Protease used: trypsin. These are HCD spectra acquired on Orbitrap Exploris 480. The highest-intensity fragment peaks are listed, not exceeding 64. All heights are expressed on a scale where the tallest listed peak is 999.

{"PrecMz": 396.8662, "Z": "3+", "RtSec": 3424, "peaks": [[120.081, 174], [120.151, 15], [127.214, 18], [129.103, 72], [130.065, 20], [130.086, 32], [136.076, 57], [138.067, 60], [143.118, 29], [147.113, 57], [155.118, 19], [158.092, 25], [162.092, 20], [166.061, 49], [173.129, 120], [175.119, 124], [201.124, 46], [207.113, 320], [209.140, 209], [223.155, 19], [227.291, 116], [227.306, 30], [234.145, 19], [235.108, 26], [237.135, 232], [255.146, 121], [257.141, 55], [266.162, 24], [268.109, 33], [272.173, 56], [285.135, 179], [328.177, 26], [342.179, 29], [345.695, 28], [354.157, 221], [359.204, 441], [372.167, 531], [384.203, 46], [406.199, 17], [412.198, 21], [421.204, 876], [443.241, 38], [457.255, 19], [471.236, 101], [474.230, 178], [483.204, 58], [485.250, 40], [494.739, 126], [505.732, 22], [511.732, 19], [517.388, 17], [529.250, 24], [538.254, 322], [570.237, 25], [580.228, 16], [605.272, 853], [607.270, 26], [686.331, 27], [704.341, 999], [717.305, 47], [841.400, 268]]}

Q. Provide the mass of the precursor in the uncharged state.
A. 1187.577 Da, i.e. (m/z − 1.00728) × 3.

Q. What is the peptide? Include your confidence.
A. ISFHVMDSPR [very strong]

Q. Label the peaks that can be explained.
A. 120.081 [immonium F] | 158.092 [y1-NH3+] | 173.129 [a2+] | 175.119 [y1+] | 201.124 [b2+] | 207.113 [internal-SF-CO] | 209.140 [internal-HV-CO] | 235.108 [internal-SF] | 237.135 [internal-HV] | 255.146 [y2-NH3+] | 257.141 [internal-FH-CO] | 272.173 [y2+] | 285.135 [internal-FH] | 342.179 [y3-NH3+] | 354.157 [internal-SFH-H2O] | 359.204 [y3+] | 372.167 [internal-SFH] | 384.203 [internal-FHV] | 412.198 [y7-H2O++] | 421.204 [y7++] | 457.255 [a4+] | 471.236 [internal-SFHV] | 474.230 [y4+] | 483.204 [internal-HVMD] | 485.250 [b4+] | 494.739 [y8++] | 529.250 [y9-H2O++] | 538.254 [y9++] | 605.272 [y5+] | 686.331 [y6-H2O+] | 704.341 [y6+] | 841.400 [y7+]

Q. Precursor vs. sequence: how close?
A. Computed m/z 396.8659, giving +0.9 ppm error.

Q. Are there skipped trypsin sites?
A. None were missed.